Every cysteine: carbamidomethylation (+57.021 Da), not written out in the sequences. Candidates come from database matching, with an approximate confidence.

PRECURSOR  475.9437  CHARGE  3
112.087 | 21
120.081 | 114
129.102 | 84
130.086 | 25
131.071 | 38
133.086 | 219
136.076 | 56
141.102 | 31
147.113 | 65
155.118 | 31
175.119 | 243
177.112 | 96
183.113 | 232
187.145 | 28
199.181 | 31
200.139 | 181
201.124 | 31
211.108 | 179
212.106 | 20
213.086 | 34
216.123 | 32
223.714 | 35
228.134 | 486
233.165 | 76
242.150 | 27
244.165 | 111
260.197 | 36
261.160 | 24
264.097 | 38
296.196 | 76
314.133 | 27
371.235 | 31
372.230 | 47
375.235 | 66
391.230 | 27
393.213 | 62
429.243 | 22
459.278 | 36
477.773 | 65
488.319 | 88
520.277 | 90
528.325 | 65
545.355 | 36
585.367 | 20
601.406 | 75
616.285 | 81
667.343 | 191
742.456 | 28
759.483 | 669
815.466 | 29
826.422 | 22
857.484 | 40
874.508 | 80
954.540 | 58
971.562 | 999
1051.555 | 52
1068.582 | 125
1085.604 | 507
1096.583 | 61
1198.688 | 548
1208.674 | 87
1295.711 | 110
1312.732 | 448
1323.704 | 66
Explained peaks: 175.12 is y1 +R; 545.36 is y4 +TIR; 759.48 is y6 +TI; 874.51 is y7 +D; 971.56 is y8 +P; 1085.60 is y9 +N; 1198.69 is y10 +I; 1312.73 is y11 +N; 228.13 is b2 +LN; 667.34 is b6; 528.33 is y4-NH3; 742.46 is y6-NH3; 857.48 is y7-NH3; 429.24 is y7-NH3^2; 954.54 is y8-NH3; 477.77 is y8-NH3^2; 1068.58 is y9-NH3; 1295.71 is y11-NH3; 211.11 is b2-NH3; 200.14 is a2; 213.09 is int(PD); 314.13 is int(PDT); 112.09 is R-NH3 immonium
First choice: LNINPDTITIRR, very strong
Modified residues: none; Mass error: -0.5 ppm; Bond coverage: 8 of 11; Protein: C-1-tetrahydrofolate synthase, mitochondrial (MIS1, P09440); Position in protein: 550-561; Protein's organism: Saccharomyces cerevisiae; Order taken from the database: T7-I8, T9-R11

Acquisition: The study covers Chlamydomonas reinhardtii and Saccharomyces cerevisiae. Experimental condition: material: cell lysate; medium: full medium with 2% glucose; extract: GFP-Trap co-immunoprecipitation, on-bead tryptic digest. The proteins had been digested by trypsin. The measurements were made on Q Exactive HF. Multiply charged fragments may be listed at their singly charged m/z, since the data were charge-deconvoluted.